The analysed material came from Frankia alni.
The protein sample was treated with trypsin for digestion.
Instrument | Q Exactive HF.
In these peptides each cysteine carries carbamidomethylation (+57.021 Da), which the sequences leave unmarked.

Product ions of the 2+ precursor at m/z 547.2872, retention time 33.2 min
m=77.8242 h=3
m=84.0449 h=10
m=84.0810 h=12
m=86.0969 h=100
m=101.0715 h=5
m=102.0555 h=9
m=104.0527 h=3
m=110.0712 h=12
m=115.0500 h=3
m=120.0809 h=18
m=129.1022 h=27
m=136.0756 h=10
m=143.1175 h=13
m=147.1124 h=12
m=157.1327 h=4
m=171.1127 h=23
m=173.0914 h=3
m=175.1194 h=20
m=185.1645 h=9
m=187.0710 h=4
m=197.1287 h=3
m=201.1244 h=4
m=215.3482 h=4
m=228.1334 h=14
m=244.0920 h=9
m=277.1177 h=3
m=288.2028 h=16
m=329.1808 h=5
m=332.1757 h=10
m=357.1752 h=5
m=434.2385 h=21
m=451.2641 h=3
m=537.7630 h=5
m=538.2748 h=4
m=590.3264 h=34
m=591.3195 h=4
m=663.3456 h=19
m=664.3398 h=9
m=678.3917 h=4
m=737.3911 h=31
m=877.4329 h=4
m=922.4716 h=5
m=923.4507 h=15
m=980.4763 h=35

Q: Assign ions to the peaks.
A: y1 +R 175.1194, y4 +TTG 434.2385, y6 +GV 590.3264, y7 +F 737.3911, y9 +GE 923.4507, y10 +G 980.4763, b2 +IG 171.1127, b3 +G 228.1334, b4 +E 357.1752, a2 143.1175, a4 329.1808, p-H2O++ 538.2748, internal GG 115.0500, internal GE 187.0710, internal VT 201.1244, internal GGE 244.0920, internal EF 277.1177, imm(E-H2O) 84.0449, imm(L/I) 86.0969, imm(E) 102.0555, imm(F) 120.0809

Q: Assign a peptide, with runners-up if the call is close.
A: IGGEFGVTTGR (prob. 99%)

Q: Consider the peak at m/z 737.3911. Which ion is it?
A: The signal at m/z 737.3911 is annotated y7: the last 7 residues (FGVTTGR), charge 1+.